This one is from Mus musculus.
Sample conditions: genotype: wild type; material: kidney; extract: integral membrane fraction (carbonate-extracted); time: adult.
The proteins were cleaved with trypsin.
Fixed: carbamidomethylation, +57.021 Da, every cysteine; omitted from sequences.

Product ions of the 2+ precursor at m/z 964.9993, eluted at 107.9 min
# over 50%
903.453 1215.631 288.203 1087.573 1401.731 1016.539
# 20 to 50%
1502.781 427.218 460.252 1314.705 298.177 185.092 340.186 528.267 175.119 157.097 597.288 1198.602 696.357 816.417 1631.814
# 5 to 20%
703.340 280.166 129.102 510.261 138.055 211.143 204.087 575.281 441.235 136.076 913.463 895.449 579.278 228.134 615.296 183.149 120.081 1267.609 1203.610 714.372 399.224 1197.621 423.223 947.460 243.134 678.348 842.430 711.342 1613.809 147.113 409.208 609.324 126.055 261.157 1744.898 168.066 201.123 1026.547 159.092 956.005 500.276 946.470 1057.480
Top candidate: SPLETSVQAISLQDGDLR (very high)
Precursor error: -0.5 ppm | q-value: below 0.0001 | Protein: Reduced folate transporter (Slc19a1, P41438) | Residues: 467-484 | Taxon: Mus musculus | Measured neutral mass: 1927.984 Da | Residues the ladder does not order: S1-P2, G15-D16
Identified fragments: a2 at 157.097, y1 at 175.119, PL-28 internal at 183.149, b2 at 185.092, IS internal at 201.123, PL internal at 211.143, VQ internal at 228.134, LE internal at 243.134, b3-18 at 280.166, y2 at 288.203, b3 at 298.177, PLE internal at 340.186, a4 at 399.224, b4-18 at 409.208, b4 at 427.218, PLET internal at 441.235, y4 at 460.252, b5-18 at 510.261, b5 at 528.267, y5 at 575.281, b6-18 at 597.288, b6 at 615.296, b7-18 at 696.357, y6 at 703.340, b7 at 714.372, y7 at 816.417, b8 at 842.430, b9-18 at 895.449, y8 at 903.453, b9 at 913.463, y9 at 1016.539, b10 at 1026.547, y10 at 1087.573, y11-18 at 1197.621, y11-17 at 1198.602, y11 at 1215.631, y12 at 1314.705, y13 at 1401.731, y14 at 1502.781, y15-18 at 1613.809, y15 at 1631.814, y16 at 1744.898